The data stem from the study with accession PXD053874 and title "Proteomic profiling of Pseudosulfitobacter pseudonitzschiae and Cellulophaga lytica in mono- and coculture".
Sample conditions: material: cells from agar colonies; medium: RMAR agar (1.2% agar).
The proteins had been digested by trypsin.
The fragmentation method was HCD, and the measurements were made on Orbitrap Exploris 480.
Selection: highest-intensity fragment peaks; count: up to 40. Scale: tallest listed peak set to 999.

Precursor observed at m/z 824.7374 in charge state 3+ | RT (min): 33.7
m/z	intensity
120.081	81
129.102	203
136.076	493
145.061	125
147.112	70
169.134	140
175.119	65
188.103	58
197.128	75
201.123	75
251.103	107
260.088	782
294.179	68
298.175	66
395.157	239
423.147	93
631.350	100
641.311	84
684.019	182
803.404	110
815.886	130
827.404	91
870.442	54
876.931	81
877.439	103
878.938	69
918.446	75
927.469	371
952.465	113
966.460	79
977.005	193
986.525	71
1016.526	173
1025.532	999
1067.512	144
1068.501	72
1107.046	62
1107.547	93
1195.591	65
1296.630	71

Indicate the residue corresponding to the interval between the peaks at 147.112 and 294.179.
The two peaks differ by 147.067; this matches phenylalanine (F), residue mass 147.068.

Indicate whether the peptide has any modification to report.
No modifications to list.

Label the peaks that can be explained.
ion	m/z
y1 +K	147.112
y2 +F	294.179
y3(2+) +V	197.128
y5 +HT	631.350
y7 +GD	803.404
y8 +Y	966.460
y9 +T	1067.512
y10 +K	1195.591
y14(2+)	827.404
y15(2+) +V	876.931
y16(2+) +T	927.469
y17(2+) +V	977.005
y18(2+) +P	1025.532
y19(2+) +Y	1107.046
b2 +SG	145.061
b3 +D	260.088
b4 +Y	423.147
y1-18	129.102
y16-18(2+)	918.446
y18-18(2+)	1016.526
a4	395.157
int VT	201.123
int PVT	298.175
int PVTVED	641.311
imm. F	120.081
imm. Y	136.076
y15(2+) 13C	877.439
y19(2+) 13C	1107.547

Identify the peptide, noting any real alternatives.
* SGDYPVTVEDLTKTYGDHTVFK, probability 0.99

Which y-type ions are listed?
y1, y2, y3, y5, y7, y8, y9, y10, y14, y15, y16, y17, y18 and y19.